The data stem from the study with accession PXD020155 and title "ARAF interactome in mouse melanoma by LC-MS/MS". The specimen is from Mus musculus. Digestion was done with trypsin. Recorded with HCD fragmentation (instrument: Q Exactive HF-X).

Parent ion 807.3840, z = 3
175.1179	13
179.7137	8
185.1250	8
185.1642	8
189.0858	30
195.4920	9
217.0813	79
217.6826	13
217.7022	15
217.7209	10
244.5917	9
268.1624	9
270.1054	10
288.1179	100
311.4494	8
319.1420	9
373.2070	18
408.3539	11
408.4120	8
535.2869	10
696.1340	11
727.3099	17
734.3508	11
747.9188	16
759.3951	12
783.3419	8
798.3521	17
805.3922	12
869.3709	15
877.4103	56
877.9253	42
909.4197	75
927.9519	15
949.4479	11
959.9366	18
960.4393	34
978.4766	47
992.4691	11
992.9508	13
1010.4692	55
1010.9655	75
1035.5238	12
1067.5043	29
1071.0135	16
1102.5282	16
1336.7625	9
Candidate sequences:
1) SEAITTPGVRFYNDAAGYAM[+15.9949]NR [90%]
Chemical formula: C104H158N30O35S
Theoretical neutral mass: 2419.1227 Da
Mass error: +3.1 ppm
Share of listed intensity explained: 54%
Bond coverage: 8 of 21
Protein match: E3 ubiquitin-protein ligase MYCBP2 (Mycbp2, Q7TPH6)
Stretches of unproven order: S1-E2, P7-A15, G17-N21
Peak labels: 175.1179 is y1, 189.0858 is a2, 217.0813 is b2, 270.1054 is b3-H2O, 288.1179 is b3, 727.3099 is y6, 734.3508 is y7-CH4SO, 798.3521 is y7, 805.3922 is y8-CH4SO, 909.4197 is y16++, 959.9366 is y17++, 960.4393 is y17++ isotope, 1010.4692 is y18++, 1010.9655 is y18++ isotope, 1102.5282 is y20++